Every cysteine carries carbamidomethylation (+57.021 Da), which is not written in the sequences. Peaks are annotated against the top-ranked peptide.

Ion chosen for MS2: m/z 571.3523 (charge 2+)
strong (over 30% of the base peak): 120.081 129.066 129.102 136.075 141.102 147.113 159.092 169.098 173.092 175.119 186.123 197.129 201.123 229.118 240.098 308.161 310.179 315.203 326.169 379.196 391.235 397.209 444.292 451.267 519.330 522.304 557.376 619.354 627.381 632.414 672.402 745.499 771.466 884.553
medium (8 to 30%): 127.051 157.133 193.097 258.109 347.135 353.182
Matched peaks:
  147.11 y_1 +K
  391.24 y_3 +PF
  519.33 y_4 +K
  632.41 y_5 +I
  745.50 y_6 +I
  326.17 b_3 +(pyro)-QIT
  397.21 b_4 +A
  129.10 y_1-H2O
  308.16 b_3-H2O
  379.20 b_4-H2O
  197.13 a_2
  120.08 imm F
Likeliest peptide: (pyro)-QITAIIKPFK
Certainty: 0.99
Could also be: none close
Monoisotopic mass: 1140.6907 Da | Explained intensity: 31% | Cleavages seen: 6 of 9 | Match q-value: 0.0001 | From protein: Regulatory protein P-II for glutamine synthetase (glnB, Q1LQK9) | Position in protein: 3-12 | Taxon: Cupriavidus metallidurans | Measured neutral mass: 1140.690 Da | Stretches of unproven order: Q1-T3, P8-F9

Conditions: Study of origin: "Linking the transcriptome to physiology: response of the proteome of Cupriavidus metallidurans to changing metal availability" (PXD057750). Species: Cupriavidus metallidurans CH34. Conditions of this sample: medium: Tris-buffered mineral salt medium with sodium gluconate. The peptides result from digestion with trypsin. Spectra were recorded on Orbitrap Exploris 480 using HCD fragmentation.